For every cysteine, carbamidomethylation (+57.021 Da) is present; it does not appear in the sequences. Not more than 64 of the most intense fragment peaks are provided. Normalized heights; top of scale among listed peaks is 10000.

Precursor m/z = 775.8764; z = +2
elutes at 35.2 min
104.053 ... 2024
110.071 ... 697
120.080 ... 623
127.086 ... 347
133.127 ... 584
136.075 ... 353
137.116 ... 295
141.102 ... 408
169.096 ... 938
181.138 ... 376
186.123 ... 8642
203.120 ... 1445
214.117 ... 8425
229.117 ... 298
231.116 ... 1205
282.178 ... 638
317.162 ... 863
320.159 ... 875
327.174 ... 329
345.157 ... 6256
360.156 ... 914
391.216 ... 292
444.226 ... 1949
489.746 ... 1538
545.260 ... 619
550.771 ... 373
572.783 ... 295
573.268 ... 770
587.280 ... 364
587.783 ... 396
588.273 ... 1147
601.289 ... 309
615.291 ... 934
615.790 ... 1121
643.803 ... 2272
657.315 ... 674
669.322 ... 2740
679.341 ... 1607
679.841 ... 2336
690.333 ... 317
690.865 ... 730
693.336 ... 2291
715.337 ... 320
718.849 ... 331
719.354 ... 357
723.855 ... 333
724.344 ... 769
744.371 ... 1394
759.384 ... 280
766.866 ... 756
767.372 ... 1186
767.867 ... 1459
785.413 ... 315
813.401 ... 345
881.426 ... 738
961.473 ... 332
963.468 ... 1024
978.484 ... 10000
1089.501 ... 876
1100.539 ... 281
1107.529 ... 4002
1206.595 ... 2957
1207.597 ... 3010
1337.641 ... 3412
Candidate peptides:
  NVMVEPHRHEGVF | secure
Mods: none
Error: -5.0 ppm
Bonds covered: 12 of 12
Protein's organism: Homo sapiens
Neutral mass: 1549.738 Da
Residues the ladder does not order: none
Ions assigned:
588.273: y5
744.371: y6 +R
881.426: y7 +H
978.484: y8 +P
489.746: y8^2+
1107.529: y9 +E
1206.595: y10 +V
1337.641: y11 +M
669.322: y11^2+
718.849: y12^2+ +V
214.117: b2 +NV
345.157: b3 +M
444.226: b4 +V
573.268: b5 +E
963.468: b8 +PHR
1100.539: b9 +H
550.771: b9^2+
615.291: b10^2+ +E
643.803: b11^2+ +G
693.336: b12^2+ +V
545.260: y9-H2O^2+
186.123: a2
317.162: a3
766.866: parent-H2O^2+
767.372: parent-NH3^2+
203.120: internal VM-CO
229.117: internal VE
231.116: internal VM
360.156: internal MVE
391.216: internal PHR
657.315: internal PHRHE
104.053: imm(M)
110.071: imm(H)
120.080: imm(F)
615.790: b10^2+ isotope
719.354: y12^2+ isotope
767.867: parent-NH3^2+ isotope
1207.597: y10 isotope

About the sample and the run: Source organism: Homo sapiens. MS/MS fragmentation: HCD.